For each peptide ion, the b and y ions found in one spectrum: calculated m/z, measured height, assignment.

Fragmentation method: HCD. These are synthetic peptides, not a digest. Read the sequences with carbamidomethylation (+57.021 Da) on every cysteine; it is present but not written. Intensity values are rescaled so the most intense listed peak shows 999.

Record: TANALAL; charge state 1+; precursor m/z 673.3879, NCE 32
173.092 ... 140 b2
287.135 ... 599 b3
358.172 ... 999 b4
471.256 ... 240 b5
542.293 ... 70 b6

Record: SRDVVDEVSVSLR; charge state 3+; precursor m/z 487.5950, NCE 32
175.119 ... 210 y1
244.140 ... 20 b2
281.171 ... 20 y5²⁺
288.203 ... 50 y2
359.167 ... 50 b3
375.235 ... 290 y3
401.190 ... 20 b7²⁺
458.236 ... 150 b4
474.303 ... 240 y4
494.241 ... 20 b9²⁺
502.275 ... 20 y9²⁺
557.304 ... 150 b5
561.336 ... 999 y5
609.322 ... 40 y11²⁺
660.404 ... 150 y6
672.331 ... 410 b6
789.446 ... 130 y7
801.374 ... 679 b7
900.442 ... 60 b8
904.473 ... 50 y8
987.474 ... 20 b9

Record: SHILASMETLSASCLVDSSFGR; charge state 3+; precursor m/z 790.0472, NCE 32
175.119 ... 320 y1
225.098 ... 609 b2
232.140 ... 220 y2
338.182 ... 639 b3
379.209 ... 280 y3
451.266 ... 270 b4
466.241 ... 340 y4
485.737 ... 450 b9²⁺
522.303 ... 509 b5
553.273 ... 509 y5
609.336 ... 440 b6
740.376 ... 240 b7
767.368 ... 370 y7
869.419 ... 759 b8
880.452 ... 549 y8
970.466 ... 749 b9
1040.483 ... 999 y9
1083.550 ... 160 b10
1127.515 ... 879 y10
1170.582 ... 180 b11
1198.552 ... 330 y11
1285.584 ... 659 y12

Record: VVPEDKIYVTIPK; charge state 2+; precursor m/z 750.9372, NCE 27
199.144 ... 50 b2
244.166 ... 170 y2
651.869 ... 999 y11²⁺
701.403 ... 30 y12²⁺
720.429 ... 20 y6
833.513 ... 20 y7
961.608 ... 20 y8
1076.635 ... 20 y9
1257.709 ... 20 b11
1302.730 ... 100 y11

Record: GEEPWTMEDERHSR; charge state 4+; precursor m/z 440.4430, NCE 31
175.119 ... 130 y1
187.071 ... 370 b2
262.151 ... 40 y2
278.159 ... 90 y4²⁺
316.114 ... 40 b3
342.680 ... 799 y5²⁺
353.826 ... 10 y8³⁺
399.210 ... 80 y3
400.194 ... 180 y6²⁺
464.715 ... 539 y7²⁺
481.886 ... 110 y11³⁺
530.235 ... 939 y8²⁺
555.311 ... 10 y4
580.759 ... 999 y9²⁺
599.246 ... 30 b5
673.799 ... 420 y10²⁺
684.354 ... 20 y5
722.325 ... 20 y11²⁺